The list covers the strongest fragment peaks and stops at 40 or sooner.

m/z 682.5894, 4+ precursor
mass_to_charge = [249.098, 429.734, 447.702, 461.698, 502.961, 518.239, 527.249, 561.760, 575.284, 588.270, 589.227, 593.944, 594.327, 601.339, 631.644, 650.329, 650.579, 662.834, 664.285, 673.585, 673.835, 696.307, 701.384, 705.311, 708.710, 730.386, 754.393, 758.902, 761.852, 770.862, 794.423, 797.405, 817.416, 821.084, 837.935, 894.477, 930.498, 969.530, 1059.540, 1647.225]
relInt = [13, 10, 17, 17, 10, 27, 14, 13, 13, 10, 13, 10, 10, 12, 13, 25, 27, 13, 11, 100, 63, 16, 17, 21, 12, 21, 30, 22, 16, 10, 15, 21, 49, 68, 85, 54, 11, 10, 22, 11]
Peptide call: EHAEHAAGHLSADTIKEISEK[Propionyl]NQR
How sure: 0.85
Close rivals: nothing close
Modified residues: propionylation on K21 | Bonds covered: 16 of 23 | Source protein: Uncharacterized protein (NVIE_014250, A0A060HK41) | Position in protein: 69-92 | Observed mass: 2726.328 Da | Residues the ladder does not order: A6-H9, T14-I15, K21-R24
Peak identities: y4 at 601.339, y5 +E at 730.386, y6 +S at 817.416, y7 +I at 930.498, y8 +E at 1059.540, y9^2 +K at 594.327, y11^2 +TI at 701.384, y12^2 +D at 758.902, y13^2 +A at 794.423, y14^2 +S at 837.935, y15^2 +L at 894.477, y19^3 at 708.710, y20^3 +H at 754.393, y21^3 +E at 797.405, y22^3 +A at 821.084, y23^4 +H at 650.329, b10^2 at 527.249, b15^2 at 770.862, b2-H2O at 249.098, b9-H2O^2 at 461.698, b10-H2O^2 at 518.239, b11-H2O^2 at 561.760, b14-H2O^2 at 705.311, b15-H2O^2 at 761.852, y23^4 13C at 650.579

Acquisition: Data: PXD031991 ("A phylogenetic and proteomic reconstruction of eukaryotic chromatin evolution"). Recorded for this sample: organism: Acanthamoeba castellanii; extract: acid-extracted histones. The protease used was trypsin. Tandem mass spectra were obtained on Orbitrap Fusion Lumos by means of CID fragmentation.